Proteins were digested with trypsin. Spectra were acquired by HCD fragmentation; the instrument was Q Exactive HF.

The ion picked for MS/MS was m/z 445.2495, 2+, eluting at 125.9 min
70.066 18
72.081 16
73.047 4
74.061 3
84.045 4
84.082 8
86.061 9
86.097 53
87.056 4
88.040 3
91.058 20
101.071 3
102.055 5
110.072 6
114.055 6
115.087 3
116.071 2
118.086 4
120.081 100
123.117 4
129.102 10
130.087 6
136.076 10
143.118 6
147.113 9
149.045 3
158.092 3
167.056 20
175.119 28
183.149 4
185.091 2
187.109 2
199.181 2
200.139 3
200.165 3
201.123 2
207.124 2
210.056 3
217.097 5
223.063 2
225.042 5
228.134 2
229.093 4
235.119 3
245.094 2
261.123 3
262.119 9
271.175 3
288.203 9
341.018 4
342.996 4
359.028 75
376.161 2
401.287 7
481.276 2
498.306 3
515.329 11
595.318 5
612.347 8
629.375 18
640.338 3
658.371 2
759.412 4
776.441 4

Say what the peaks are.
* 86.061 = a(1)
* 86.097 = imm L/I
* 87.056 = imm N
* 114.055 = b(1)
* 120.081 = imm F
* 158.092 = y(1)-NH3
* 175.119 = y(1)
* 200.139 = internal NL-CO
* 228.134 = internal NL
* 229.093 = internal NN
* 261.123 = b(2)
* 262.119 = internal FN
* 271.175 = y(2)-NH3
* 288.203 = y(2)
* 376.161 = internal FNN
* 401.287 = y(3)
* 498.306 = y(4)-NH3
* 515.329 = y(4)
* 612.347 = y(5)-NH3
* 629.375 = y(5)
* 759.412 = y(6)-NH3
* 776.441 = y(6)

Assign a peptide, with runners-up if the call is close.
1. [Acetyl]-AFNNLIR, 99%

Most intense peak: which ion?
m/z 120.081 is assigned as imm F, that is, the immonium ion of phenylalanine.